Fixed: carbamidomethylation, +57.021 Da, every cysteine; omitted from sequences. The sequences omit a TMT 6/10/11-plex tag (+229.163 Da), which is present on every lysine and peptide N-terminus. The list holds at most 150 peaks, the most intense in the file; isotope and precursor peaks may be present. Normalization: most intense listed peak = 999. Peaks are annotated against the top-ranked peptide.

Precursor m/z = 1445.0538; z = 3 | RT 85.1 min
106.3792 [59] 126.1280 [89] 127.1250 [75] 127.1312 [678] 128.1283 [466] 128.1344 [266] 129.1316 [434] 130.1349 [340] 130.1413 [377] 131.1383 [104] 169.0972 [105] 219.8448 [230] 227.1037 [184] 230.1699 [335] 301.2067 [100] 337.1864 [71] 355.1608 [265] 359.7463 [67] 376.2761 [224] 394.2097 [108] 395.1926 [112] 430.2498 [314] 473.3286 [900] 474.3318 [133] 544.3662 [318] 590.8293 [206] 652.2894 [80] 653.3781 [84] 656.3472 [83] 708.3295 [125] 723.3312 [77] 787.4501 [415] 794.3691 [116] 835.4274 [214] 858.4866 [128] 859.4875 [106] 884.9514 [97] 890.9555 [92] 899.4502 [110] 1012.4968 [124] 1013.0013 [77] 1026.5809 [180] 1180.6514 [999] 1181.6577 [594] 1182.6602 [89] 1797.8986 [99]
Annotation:
  376.2761 y1 +K
  473.3286 y2 +P
  544.3662 y3 +A
  787.4501 y6 +GGE
  858.4866 y7 +A
  1026.5809 y9 +PA
  1180.6514 y11 +PG
  590.8293 y11^2
  301.2067 b1 +A
  430.2498 b2 +E
  656.3472 b4 +PE
  169.0972 int PA
  227.1037 int EP
  337.1864 int PAPA
  355.1608 int EQP
  394.2097 int PGPAA
  395.1926 int PEPA
  652.2894 int PAPEQE
  230.1699 intact tag
  126.1280 tag reporter
  127.1250 tag reporter
  127.1312 tag reporter
  128.1283 tag reporter
  128.1344 tag reporter
  129.1316 tag reporter
  130.1349 tag reporter
  130.1413 tag reporter
  131.1383 tag reporter
  474.3318 y2 M+1
  859.4875 y7 M+1
  1181.6577 y11 M+1
  1182.6602 y11 M+2
Shortlist:
1. AEPEKS[Phospho]EGAAEEQPEPAPAPEQEAAAPGPAAGGEAPK, probability 90%
Formula: C175[13C]12H294N44[15N]3O68P | Monoisotopic mass: 4332.1044 Da | Error: +8.1 ppm | Bonds covered: 10 of 36 | Protein's organism: Mus musculus | Precursor neutral mass: 4332.140 Da

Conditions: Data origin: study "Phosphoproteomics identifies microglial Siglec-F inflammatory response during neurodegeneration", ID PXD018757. This sample is of Mus musculus origin. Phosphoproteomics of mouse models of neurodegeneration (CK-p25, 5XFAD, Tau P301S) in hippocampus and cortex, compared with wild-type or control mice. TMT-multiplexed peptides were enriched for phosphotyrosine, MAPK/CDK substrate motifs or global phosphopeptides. The sample: method: TMT labelled, phosphopeptide enrichment, LC-MS/MS. Digested with trypsin. The technique used to fragment the peptides was HCD.